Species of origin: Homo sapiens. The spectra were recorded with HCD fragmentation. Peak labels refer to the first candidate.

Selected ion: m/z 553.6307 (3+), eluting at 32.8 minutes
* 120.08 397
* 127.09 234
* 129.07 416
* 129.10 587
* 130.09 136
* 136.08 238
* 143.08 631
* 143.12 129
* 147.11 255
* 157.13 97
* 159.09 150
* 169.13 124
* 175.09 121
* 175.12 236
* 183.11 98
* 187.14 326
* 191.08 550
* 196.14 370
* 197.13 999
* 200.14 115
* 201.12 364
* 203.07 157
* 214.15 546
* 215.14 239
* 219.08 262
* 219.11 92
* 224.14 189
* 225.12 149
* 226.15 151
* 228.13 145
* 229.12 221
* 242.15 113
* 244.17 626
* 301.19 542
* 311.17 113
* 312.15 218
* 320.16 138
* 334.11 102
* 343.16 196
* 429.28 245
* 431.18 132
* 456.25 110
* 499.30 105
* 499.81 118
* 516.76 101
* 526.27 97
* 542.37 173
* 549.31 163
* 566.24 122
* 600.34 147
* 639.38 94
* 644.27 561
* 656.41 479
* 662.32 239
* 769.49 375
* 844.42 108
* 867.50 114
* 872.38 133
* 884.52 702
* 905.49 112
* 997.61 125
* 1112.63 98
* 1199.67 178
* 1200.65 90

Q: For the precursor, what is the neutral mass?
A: Multiplying (m/z − 1.00728) by 3 gives a neutral mass of 1657.870 Da.

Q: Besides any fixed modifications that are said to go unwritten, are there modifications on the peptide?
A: Negative.

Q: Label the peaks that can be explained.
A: 147.11: y1, 244.17: y2, 301.19: y3, 429.28: y4, 542.37: y5, 656.41: y6, 769.49: y7, 884.52: y8, 997.61: y9, 499.30: y9²⁺, 1112.63: y10, 1199.67: y11, 600.34: y11²⁺, 242.15: b2, 129.10: y1-H2O, 130.09: y1-NH3, 226.15: y2-H2O, 639.38: y6-NH3, 867.50: y8-NH3, 224.14: b2-H2O, 225.12: b2-NH3, 311.17: b3-H2O, 312.15: b3-NH3, 644.27: b6-H2O, 872.38: b8-H2O, 214.15: a2, 183.11: int. IS-H2O, 191.08: int. SM-CO, 200.14: int. LN-CO, 201.12: int. IS, 203.07: int. SD, 219.08: int. SM, 228.13: int. LN, 229.12: int. DI, 334.11: int. MSD, 343.16: int. DLN, 431.18: int. SDID, 456.25: int. IDLN, 499.81: y9²⁺ M+1

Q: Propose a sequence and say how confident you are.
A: QISMSDIDLNLKGPK (secure)

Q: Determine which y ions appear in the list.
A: y1, y2, y3, y4, y5, y6, y7, y8, y9, y10 and y11.

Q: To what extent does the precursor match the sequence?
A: Theory gives m/z 553.6309; the error is then -0.4 ppm.